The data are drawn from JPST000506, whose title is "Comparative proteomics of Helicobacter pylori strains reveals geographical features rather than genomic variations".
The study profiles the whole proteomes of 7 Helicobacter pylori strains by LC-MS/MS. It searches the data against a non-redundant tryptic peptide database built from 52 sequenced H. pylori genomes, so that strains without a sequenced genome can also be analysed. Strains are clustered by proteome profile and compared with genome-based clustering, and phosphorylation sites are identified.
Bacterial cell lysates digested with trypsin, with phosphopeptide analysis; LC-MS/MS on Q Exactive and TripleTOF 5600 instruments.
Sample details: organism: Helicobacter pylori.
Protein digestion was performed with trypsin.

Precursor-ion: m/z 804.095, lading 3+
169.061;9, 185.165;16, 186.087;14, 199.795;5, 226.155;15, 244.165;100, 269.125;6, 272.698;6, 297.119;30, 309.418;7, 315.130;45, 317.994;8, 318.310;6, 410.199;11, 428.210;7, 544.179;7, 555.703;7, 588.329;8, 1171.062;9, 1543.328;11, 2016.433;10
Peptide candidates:
- EGQIVGFAHGFSVHFNQVVLPK - outside chance, 30%
- EGQIVGFAHGFSVHFNQVVIPK - outside chance, 30%
- something unlisted - uncertain, 40%
Annotation, assuming the first: 244.165 = y2; 315.130 = b3; 297.119 = b3-H2O; 226.155 = y2-H2O; 186.087 = GQ internal; 410.199 = b4-H2O; 169.061 = b2-H2O; 428.210 = b4